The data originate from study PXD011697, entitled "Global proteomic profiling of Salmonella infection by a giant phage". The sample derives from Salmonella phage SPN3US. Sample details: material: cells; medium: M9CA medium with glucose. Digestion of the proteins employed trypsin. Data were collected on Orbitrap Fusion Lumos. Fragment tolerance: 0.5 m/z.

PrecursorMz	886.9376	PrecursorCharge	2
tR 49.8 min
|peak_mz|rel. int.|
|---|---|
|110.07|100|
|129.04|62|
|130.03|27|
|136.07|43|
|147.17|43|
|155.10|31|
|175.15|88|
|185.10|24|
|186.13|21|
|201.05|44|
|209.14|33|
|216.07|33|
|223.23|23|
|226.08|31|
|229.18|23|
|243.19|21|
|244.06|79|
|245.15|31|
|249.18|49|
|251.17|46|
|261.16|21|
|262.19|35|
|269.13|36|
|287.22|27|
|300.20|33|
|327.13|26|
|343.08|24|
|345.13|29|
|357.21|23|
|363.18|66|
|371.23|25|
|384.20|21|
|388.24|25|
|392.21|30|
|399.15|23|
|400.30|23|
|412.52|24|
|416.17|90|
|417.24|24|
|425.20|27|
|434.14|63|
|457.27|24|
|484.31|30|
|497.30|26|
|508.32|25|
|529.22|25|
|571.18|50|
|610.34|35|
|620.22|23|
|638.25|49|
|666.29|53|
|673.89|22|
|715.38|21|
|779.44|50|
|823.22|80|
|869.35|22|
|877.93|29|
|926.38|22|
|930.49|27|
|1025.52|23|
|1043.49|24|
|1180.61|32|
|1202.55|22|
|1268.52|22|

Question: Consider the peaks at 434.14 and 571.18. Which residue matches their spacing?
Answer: Spacing 137.04 -> histidine (H), residue mass 137.06.

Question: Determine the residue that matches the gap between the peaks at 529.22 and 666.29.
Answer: The peaks are 137.07 apart, matching histidine (H) with residue mass 137.06.

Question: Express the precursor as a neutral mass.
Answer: That works out to 1771.861 Da: (m/z − 1.00728) × 2.

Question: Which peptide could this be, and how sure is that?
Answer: ATNELHLM[Oxidation]YLHATDK
Estimated probability: 0.99
Runners-up: none in contention

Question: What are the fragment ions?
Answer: 147.17 [y1], 262.19 [y2], 363.18 [y3], 434.14 [y4], 571.18 [y5], 287.22 [b3], 416.17 [b4], 529.22 [b5], 666.29 [b6], 779.44 [b7], 926.38 [b8], 1202.55 [b10], 129.04 [y1-H2O], 345.13 [y3-H2O], 155.10 [b2-H2O], 269.13 [b3-H2O], 399.15 [b4-NH3], 388.24 [a4], 877.93 [prec-H2O(2+)], 110.07 [immonium H], 136.07 [immonium Y]